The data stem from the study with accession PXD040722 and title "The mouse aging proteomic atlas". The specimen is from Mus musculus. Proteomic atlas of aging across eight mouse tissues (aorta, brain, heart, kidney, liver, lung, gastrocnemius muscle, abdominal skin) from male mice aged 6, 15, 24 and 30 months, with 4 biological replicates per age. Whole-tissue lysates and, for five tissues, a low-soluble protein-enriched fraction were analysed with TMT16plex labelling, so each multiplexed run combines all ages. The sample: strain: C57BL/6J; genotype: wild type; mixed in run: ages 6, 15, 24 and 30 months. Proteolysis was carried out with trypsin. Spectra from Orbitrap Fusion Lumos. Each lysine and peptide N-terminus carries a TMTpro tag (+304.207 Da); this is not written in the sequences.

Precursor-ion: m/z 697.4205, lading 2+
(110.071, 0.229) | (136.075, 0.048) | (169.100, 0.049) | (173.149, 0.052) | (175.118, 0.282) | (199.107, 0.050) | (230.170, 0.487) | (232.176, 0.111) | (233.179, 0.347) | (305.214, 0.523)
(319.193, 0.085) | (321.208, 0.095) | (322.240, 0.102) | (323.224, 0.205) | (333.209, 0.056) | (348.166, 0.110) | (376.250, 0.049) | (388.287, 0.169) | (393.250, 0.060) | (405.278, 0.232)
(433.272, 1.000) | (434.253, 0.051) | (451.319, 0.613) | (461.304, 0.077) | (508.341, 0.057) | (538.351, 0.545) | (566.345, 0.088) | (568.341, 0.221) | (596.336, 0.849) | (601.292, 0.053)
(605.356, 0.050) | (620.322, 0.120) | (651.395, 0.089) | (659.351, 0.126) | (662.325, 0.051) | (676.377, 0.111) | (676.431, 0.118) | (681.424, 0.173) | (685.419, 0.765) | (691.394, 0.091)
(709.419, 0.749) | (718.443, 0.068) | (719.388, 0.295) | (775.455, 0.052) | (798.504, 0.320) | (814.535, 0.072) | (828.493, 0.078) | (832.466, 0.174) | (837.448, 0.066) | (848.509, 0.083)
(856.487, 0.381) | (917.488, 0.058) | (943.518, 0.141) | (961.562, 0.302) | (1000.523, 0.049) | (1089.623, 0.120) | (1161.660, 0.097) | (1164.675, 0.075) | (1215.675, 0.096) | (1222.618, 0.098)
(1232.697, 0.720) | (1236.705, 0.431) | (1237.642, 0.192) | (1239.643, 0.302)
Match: SFGLFSK
Match confidence: 0.75
Could also be: other (prob. 0.25)
Precursor neutral mass: 1392.826 Da
Fragment assignments: cleaved tag (305.214); y1 (451.319); y2 (538.351); a3 (568.341); b3 (596.336); a4 (681.424); y3 (685.419); b4 (709.419); y4 (798.504); a5 (828.493); b5 (856.487); b6 (943.518)